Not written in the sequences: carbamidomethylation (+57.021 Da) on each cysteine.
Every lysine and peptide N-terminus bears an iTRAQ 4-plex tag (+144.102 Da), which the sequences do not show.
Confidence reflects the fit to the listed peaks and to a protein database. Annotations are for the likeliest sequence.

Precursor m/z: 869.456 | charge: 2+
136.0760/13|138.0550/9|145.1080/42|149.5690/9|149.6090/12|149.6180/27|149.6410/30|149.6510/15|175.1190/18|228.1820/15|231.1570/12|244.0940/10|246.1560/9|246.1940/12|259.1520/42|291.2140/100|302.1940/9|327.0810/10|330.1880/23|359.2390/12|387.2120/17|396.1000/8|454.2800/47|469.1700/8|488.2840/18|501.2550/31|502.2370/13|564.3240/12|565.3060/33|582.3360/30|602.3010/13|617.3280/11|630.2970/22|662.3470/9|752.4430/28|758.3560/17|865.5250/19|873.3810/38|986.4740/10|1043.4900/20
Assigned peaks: y(1) +K (291.2140) | y(2) +Y (454.2800) | y(3) +Q (582.3360) | y(5) +GI (752.4430) | y(6) +L (865.5250) | b(1) +N (259.1520) | b(2) +A (330.1880) | b(3) +G (387.2120) | b(4) +N (501.2550) | b(5) +E (630.2970) | b(6) +Q (758.3560) | b(7) +D (873.3810) | b(8) +L (986.4740) | b(9) +G (1043.4900) | y(3)-H2O (564.3240) | y(3)-NH3 (565.3060) | a(1) (231.1570) | a(2) (302.1940) | a(5) (602.3010) | int. NE (244.0940) | imm Y (136.0760) | cleaved tag (145.1080)
Putative peptide: NAGNEQDLGIQYK [almost certain, 99%]
Monoisotopic mass: 1736.8937 Da
Backbone bonds with an ion: 12 of 12
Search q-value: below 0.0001
Neutral mass: 1736.897 Da

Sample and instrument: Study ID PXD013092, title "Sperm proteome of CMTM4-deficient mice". Sample source (organism): Mus musculus. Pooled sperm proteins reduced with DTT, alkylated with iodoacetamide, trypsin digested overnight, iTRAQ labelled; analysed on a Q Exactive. The digestion used trypsin. Which instrument? Q Exactive.